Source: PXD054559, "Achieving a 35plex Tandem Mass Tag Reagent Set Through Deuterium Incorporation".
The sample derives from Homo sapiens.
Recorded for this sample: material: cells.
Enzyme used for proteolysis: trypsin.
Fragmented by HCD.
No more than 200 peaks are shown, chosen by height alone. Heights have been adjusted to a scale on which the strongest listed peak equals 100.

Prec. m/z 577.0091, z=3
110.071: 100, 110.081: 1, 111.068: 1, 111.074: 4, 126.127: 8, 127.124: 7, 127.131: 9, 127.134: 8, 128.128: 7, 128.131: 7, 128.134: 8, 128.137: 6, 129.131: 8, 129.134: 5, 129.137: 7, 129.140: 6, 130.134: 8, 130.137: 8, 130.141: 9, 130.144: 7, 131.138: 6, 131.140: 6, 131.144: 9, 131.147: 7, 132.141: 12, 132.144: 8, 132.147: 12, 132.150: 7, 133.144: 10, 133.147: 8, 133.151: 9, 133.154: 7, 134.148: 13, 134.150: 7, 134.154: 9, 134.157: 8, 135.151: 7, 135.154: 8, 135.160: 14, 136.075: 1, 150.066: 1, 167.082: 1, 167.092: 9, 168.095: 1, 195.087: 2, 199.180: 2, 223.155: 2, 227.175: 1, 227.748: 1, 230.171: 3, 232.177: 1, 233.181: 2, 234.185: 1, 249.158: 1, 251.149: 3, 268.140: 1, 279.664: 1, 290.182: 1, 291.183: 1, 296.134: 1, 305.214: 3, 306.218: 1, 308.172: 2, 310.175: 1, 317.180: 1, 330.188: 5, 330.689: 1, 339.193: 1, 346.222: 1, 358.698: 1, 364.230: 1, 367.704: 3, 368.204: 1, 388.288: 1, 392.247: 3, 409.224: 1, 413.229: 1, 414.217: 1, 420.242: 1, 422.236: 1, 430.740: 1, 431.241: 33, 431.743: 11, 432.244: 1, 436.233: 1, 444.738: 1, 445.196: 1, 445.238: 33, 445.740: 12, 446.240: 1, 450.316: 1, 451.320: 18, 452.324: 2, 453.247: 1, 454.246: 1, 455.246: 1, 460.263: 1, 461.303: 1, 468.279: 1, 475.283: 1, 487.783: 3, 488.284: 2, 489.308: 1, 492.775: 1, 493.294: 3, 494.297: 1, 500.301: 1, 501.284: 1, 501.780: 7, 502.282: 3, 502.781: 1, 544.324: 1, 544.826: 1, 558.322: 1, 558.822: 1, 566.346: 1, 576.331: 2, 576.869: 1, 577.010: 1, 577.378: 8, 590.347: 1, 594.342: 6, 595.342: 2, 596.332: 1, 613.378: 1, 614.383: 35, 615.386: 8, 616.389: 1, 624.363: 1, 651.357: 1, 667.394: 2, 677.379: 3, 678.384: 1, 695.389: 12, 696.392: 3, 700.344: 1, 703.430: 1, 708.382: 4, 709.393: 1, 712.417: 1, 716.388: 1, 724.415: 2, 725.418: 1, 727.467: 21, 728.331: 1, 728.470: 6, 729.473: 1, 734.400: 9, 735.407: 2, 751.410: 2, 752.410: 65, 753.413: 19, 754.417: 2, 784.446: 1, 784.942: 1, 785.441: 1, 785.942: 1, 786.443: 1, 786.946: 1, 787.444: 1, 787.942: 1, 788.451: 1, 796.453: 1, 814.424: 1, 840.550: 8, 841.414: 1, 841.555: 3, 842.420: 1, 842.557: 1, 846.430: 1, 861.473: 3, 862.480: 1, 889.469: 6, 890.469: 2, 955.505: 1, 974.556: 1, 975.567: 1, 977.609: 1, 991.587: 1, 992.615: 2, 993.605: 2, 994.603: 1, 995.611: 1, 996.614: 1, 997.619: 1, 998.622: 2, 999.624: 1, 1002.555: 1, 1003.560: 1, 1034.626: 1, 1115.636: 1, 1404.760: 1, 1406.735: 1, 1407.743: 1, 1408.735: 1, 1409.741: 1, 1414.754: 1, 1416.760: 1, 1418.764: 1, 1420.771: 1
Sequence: (tmtpro)-STTTGHLIYK(tmtpro)
Probability correct: 99%
Alternative assignments: none in contention
Modifications: a TMTpro tag on the N-terminus and a TMTpro tag on K10; Molecular formula: C66[13C]14H131N15[15N]4O22; Monoisotopic mass: 1728.0067 Da; Mass error: -0.7 ppm; Intensity explained: 84%; Backbone bonds with an ion: 9 of 9; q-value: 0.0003; Order taken from the database: none
Fragment annotation: imm H at 110.071, imm H isotope at 111.074, reporter at 126.127, reporter at 127.124, reporter at 127.131, reporter at 127.134, reporter at 128.128, reporter at 128.131, reporter at 128.134, reporter at 128.137, reporter at 129.131, reporter at 129.134, reporter at 129.137, reporter at 129.140, reporter at 130.134, reporter at 130.137, reporter at 130.141, reporter at 130.144, reporter at 131.138, reporter at 131.140, reporter at 131.144, reporter at 131.147, reporter at 132.141, reporter at 132.144, reporter at 132.147, reporter at 132.150, reporter at 133.144, reporter at 133.147, reporter at 133.151, reporter at 133.154, reporter at 134.148, reporter at 134.150, reporter at 134.154, reporter at 134.157, reporter at 135.151, reporter at 135.154, reporter at 135.160, imm Y at 136.075, int. GH-CO at 167.092, int. GH-CO isotope at 168.095, int. GH at 195.087, int. LI-CO at 199.180, int. HL-CO at 223.155, int. LI at 227.175, int. HL at 251.149, int. TGH at 296.134, intact tag at 305.214, intact tag isotope at 306.218, int. GHL at 308.172, b1 at 392.247, b6-H2O^2 at 436.233, b6^2 at 445.238, b6^2 isotope at 445.740, b6^2 2nd isotope at 446.240, y1 at 451.320, y1 isotope at 452.324, b2-H2O at 475.283, y5^2 at 489.308, b7-H2O^2 at 492.775, b2 at 493.294, b2 isotope at 494.297, b7^2 at 501.780, b7^2 isotope at 502.282, b7^2 2nd isotope at 502.781, b8^2 at 558.322, b8^2 isotope at 558.822, a3 at 566.346, p^3 at 577.010, b3 at 594.342, b3 isotope at 595.342, y2 at 614.383, y2 isotope at 615.386, y2 2nd isotope at 616.389, a4 at 667.394, b4-H2O at 677.379, b4-H2O isotope at 678.384, b4 at 695.389, b4 isotope at 696.392, a5 at 724.415, a5 isotope at 725.418, y3 at 727.467, y3 isotope at 728.470, y3 2nd isotope at 729.473, b5-H2O at 734.400, b5-H2O isotope at 735.407, b5 at 752.410, b5 isotope at 753.413, b5 2nd isotope at 754.417, y4 at 840.550, y4 isotope at 841.555, y4 2nd isotope at 842.557, a6 at 861.473, a6 isotope at 862.480, b6 at 889.469, b6 isotope at 890.469, a7 at 974.556, a7 isotope at 975.567, y5 at 977.609, b7 at 1002.555, b7 isotope at 1003.560, y6 at 1034.626, b8 at 1115.636